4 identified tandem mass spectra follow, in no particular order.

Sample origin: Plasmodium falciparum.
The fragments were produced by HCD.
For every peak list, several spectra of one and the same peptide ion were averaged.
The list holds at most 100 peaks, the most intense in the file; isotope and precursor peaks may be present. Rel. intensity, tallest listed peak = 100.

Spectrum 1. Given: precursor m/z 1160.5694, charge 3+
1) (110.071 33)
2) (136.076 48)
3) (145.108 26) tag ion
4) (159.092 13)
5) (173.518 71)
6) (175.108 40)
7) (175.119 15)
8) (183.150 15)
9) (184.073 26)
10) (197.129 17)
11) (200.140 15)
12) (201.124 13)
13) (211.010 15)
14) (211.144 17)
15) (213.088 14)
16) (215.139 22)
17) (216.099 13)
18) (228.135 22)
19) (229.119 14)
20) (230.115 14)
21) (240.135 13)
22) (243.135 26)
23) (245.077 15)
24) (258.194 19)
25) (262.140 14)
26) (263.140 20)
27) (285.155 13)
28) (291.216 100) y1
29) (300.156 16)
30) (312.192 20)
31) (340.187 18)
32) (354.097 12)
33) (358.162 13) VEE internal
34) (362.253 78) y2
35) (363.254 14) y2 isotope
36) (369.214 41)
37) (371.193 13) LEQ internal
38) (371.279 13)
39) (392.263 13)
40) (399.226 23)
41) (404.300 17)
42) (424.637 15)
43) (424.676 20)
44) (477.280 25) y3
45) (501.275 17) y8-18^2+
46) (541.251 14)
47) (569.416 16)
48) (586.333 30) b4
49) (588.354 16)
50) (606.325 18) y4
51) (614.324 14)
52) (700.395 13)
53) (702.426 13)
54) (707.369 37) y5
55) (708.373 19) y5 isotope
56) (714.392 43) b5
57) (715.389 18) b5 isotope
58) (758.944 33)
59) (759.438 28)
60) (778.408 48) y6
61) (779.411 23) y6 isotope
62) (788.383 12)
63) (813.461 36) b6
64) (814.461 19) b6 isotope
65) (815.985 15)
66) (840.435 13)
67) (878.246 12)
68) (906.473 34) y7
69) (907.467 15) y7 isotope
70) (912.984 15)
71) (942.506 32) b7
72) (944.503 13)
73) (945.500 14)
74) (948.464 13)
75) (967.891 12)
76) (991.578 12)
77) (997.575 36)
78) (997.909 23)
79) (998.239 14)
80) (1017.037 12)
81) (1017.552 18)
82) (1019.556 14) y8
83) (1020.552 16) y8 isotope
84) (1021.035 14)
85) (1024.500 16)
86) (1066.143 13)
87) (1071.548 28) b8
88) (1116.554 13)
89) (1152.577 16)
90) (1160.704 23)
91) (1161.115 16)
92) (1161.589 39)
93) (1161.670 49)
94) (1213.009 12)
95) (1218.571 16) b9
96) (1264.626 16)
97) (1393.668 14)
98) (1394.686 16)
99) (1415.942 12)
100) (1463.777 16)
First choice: (+144.10)-ALEQQVEEM(+15.99)RTQLEELEDELQATEDAK(+144.10)
Match confidence: 99%
Close rivals: none in contention

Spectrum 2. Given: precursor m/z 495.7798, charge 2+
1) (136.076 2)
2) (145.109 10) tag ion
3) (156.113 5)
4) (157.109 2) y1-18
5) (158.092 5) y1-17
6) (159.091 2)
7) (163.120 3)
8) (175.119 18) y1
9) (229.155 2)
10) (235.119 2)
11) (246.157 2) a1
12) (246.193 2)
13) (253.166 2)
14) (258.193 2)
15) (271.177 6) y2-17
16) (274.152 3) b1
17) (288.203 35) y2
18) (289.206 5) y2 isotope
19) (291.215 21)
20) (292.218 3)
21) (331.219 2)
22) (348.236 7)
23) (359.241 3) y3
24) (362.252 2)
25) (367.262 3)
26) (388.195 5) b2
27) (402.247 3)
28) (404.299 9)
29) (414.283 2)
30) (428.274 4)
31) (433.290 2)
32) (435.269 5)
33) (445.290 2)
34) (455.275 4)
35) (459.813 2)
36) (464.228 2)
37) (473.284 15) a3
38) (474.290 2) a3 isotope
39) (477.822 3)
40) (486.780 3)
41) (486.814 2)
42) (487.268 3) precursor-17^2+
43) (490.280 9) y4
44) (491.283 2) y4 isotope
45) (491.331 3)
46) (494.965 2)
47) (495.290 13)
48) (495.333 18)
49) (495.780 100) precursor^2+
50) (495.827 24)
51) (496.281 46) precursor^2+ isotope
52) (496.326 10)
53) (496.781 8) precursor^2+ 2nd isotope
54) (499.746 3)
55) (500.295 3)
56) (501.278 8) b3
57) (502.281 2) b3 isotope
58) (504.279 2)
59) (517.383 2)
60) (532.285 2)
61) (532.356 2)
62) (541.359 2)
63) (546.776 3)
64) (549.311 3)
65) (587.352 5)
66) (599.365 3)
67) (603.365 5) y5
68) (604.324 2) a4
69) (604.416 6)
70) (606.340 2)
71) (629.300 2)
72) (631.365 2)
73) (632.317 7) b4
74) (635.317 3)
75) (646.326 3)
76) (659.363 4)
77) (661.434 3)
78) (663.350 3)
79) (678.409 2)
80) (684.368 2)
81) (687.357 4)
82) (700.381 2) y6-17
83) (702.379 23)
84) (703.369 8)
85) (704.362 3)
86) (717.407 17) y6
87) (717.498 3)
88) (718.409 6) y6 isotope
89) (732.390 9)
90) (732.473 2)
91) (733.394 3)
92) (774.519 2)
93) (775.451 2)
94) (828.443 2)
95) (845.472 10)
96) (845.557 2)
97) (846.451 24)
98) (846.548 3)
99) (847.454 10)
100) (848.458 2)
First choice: (+144.10)-ENIMALR
Match confidence: 99%
Close rivals: none in contention

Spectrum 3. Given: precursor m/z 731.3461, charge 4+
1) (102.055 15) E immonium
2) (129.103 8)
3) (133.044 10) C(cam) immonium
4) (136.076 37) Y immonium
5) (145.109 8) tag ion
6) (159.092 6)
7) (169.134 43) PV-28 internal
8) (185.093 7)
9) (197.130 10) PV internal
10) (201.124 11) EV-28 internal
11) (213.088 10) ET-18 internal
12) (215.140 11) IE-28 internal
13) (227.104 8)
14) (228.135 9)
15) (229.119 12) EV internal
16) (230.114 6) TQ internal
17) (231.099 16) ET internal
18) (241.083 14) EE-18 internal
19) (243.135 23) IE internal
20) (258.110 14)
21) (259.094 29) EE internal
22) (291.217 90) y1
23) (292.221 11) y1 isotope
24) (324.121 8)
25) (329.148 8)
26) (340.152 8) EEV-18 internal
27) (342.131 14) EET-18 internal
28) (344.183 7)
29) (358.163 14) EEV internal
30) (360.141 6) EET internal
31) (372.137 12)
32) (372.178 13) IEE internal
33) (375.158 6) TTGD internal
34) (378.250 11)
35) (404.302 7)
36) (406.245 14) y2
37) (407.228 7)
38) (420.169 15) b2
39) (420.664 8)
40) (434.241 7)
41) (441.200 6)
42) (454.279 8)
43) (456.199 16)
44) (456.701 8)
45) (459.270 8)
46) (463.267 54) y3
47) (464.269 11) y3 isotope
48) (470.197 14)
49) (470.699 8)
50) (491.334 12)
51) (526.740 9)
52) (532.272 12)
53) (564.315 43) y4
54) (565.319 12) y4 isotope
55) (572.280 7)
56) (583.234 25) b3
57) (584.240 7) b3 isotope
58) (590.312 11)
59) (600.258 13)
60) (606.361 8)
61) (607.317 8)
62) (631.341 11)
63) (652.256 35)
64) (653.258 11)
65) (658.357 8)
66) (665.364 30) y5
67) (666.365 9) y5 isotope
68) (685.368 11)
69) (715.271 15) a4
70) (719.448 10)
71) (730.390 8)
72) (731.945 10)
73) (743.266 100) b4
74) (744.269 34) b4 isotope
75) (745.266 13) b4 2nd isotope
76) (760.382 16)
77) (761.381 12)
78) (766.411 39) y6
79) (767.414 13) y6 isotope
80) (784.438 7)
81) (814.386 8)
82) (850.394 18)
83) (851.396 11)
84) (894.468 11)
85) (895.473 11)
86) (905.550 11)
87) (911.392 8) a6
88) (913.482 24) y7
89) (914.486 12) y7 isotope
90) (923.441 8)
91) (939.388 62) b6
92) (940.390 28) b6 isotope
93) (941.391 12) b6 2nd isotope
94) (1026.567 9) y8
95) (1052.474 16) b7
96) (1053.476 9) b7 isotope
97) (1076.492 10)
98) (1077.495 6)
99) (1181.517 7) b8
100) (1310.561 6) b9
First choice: (+144.10)-C(+57.02)DYC(+57.02)PVIEEVEETQLFTTTGDK(+144.10)
Match confidence: 99%
Close rivals: none in contention

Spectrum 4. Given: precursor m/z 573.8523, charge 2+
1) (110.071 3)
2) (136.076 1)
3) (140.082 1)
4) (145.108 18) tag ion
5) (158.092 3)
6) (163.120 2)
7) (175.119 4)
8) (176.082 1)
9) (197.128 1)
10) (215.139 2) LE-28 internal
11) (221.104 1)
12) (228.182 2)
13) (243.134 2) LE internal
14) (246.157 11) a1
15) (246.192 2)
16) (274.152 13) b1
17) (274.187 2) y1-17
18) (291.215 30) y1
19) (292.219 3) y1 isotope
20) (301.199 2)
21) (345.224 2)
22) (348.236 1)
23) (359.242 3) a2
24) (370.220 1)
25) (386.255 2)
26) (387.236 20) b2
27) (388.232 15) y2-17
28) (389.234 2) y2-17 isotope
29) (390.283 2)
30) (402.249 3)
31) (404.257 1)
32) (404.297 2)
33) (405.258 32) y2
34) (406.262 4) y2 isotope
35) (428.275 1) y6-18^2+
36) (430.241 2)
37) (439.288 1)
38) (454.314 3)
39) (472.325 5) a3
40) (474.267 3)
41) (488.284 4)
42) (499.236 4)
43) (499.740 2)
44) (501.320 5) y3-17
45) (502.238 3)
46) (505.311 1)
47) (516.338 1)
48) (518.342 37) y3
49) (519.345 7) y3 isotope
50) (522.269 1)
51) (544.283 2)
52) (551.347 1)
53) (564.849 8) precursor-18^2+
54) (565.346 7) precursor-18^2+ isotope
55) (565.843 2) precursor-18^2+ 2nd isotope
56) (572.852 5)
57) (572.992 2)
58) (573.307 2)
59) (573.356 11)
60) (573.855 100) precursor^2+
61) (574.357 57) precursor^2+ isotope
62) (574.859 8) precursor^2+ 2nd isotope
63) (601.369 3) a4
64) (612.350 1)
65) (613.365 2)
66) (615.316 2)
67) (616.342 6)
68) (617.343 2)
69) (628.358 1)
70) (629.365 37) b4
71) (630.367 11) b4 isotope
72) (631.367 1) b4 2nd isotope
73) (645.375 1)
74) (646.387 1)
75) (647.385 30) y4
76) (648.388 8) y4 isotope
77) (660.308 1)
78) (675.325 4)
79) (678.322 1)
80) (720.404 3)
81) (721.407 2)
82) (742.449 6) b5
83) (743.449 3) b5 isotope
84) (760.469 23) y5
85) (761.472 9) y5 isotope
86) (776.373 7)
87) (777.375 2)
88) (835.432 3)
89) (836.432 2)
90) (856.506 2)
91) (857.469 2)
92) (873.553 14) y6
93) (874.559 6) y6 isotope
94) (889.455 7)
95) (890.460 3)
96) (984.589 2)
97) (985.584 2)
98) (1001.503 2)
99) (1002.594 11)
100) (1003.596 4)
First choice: (+144.10)-EILEINK(+144.10)
Match confidence: 99%
Close rivals: none in contention